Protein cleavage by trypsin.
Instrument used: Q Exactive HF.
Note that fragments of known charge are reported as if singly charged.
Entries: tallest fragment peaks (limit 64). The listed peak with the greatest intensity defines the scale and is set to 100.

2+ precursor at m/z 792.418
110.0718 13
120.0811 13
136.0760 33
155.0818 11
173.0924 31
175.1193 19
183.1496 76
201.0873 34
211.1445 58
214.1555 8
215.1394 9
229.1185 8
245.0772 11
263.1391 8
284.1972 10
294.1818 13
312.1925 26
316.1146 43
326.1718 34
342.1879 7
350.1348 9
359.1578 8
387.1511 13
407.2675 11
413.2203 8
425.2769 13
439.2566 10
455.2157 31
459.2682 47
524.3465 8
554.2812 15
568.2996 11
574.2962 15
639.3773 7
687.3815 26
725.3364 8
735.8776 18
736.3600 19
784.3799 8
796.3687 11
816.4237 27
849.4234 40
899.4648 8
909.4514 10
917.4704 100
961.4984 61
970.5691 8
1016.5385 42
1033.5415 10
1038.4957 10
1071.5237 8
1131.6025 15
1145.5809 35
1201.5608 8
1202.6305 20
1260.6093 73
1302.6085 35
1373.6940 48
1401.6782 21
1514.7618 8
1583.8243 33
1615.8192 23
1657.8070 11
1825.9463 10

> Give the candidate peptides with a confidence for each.
LPLDEVTELDGGGLR
Match probability: 99%

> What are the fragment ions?
175.1193: y_1+, 183.1496: a_2+, 211.1445: b_2+, 229.1185: int LD, 245.0772: int DE, 326.1718: int PLD, 439.2566: b_4+, 455.2157: int PLDE, 459.2682: y_5+, 554.2812: int PLDEV, 568.2996: b_5+, 574.2962: y_6+, 687.3815: y_7+, 735.8776: y_14++, 816.4237: y_8+, 899.4648: y_9-H2O+, 917.4704: y_9+, 1016.5385: y_10+, 1145.5809: y_11+, 1260.6093: y_12+, 1373.6940: y_13+, 1583.8243: precursor+

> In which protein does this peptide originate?
4-hydroxybenzoyl-CoA reductase subunit beta (hcrB2, A0ABY3ZBE9), residues 54 to 68.

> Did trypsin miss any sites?
It has none.